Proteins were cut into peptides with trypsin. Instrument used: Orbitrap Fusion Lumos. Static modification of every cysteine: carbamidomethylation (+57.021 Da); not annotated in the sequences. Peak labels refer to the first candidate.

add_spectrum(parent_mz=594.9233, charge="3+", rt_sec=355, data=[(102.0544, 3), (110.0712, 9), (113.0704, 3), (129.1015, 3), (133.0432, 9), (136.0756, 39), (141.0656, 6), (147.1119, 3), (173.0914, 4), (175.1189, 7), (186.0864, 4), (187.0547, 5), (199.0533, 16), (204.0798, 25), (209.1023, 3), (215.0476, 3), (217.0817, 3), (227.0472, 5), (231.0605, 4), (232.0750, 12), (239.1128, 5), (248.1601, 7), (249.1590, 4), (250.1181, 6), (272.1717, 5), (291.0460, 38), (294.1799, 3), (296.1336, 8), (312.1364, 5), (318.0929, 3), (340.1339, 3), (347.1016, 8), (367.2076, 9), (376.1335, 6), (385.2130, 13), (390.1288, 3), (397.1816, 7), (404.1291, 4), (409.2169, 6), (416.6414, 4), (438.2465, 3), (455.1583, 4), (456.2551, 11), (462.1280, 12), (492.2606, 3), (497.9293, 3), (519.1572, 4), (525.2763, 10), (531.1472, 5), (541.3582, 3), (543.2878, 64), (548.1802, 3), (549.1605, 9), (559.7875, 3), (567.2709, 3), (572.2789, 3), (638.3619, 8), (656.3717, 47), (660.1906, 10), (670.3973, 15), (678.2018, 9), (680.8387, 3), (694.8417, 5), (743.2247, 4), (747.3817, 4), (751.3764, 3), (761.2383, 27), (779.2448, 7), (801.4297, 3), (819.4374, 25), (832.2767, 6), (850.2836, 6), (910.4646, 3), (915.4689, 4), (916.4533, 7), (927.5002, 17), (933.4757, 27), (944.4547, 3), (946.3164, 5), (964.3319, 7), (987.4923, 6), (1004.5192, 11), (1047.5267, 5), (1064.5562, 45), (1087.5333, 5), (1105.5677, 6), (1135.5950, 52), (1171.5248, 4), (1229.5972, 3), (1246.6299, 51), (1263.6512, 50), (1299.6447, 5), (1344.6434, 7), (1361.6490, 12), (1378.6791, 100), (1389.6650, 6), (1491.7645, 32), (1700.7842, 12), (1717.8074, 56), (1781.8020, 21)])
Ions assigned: 543.29 = y5 | 656.37 = y6 | 136.08 = immonium Y | 933.48 = y8 | 761.24 = b7-18 | 819.44 = y7 | 204.08 = a2 | 232.08 = b2 | 462.13 = b4 | 1004.52 = y9 | 456.26 = y4 | 660.19 = b6-18 | 525.28 = y5-18 | 110.07 = immonium H | 133.04 = a1 | 678.20 = b6 | 367.21 = y3-18 | 549.16 = b5 | 347.10 = b3 | 638.36 = y6-18 | 296.13 = int. SAH | 964.33 = b9 | 248.16 = y2 | 916.45 = y8-17 | 779.24 = b7 | 397.18 = int. SAHT | 987.49 = y9-17 | 850.28 = b8 | 832.28 = b8-18 | 1105.57 = y10 | 409.22 = int. ISAH | 946.32 = b9-18 | 531.15 = b5-18 | 915.47 = y8-18 | 147.11 = y1 | 801.43 = y7-18 | 102.05 = immonium E | 129.10 = y1-18 | 318.09 = int. DDS | 438.25 = y4-18
Candidate peptides:
1. CADDSETANYISAHTK [0.99]
Mods: only the fixed ones
Share of listed intensity explained: 41%
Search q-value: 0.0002
Measured neutral mass: 1781.748 Da
Stretches of unproven order: C1-A2, A13-H14